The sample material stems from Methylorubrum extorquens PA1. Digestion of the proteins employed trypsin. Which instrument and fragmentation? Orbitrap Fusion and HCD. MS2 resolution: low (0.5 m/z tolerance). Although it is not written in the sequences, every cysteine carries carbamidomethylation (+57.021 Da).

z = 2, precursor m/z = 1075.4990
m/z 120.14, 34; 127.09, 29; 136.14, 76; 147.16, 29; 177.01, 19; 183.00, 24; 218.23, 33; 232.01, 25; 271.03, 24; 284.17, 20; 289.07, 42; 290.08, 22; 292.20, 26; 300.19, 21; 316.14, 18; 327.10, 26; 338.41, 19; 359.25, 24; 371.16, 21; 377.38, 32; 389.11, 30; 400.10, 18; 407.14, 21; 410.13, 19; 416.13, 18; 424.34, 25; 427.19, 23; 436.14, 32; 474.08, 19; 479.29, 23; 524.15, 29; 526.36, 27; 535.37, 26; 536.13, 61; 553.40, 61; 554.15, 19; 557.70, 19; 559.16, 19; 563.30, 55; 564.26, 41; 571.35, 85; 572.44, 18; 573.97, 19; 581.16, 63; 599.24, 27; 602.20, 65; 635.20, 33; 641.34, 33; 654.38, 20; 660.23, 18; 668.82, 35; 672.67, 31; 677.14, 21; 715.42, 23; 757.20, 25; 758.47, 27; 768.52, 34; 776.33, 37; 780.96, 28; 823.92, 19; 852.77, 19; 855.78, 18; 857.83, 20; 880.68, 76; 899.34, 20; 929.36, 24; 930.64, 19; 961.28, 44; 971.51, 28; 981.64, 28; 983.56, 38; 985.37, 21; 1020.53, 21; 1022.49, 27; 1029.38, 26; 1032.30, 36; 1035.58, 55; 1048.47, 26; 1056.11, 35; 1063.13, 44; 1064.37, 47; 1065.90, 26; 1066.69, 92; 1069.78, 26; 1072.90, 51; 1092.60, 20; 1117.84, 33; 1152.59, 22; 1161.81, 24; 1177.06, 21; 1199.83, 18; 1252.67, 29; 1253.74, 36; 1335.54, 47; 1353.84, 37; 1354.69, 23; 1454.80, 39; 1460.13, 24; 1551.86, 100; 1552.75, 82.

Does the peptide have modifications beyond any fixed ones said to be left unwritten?
No, none to report.

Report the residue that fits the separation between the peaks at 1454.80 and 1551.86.
The observed gap, 97.06, agrees with the residue mass of proline (P), 97.05.

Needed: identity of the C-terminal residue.
K = lysine.

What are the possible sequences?
YGSSGFPTTWWYDEALAAK, 0.99

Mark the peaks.
120.14 -> immonium F, 147.16 -> y1, 218.23 -> y2, 289.07 -> y3, 377.38 -> b4-H2O, 424.34 -> a5, 599.24 -> b6, 602.20 -> y6, 776.33 -> y13²⁺, 880.68 -> y8, 1252.67 -> y10 or b11-H2O, 1353.84 -> y11, 1354.69 -> y11 iso1, 1454.80 -> y12, 1551.86 -> y13, 1552.75 -> y13 iso1

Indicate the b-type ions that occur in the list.
b6.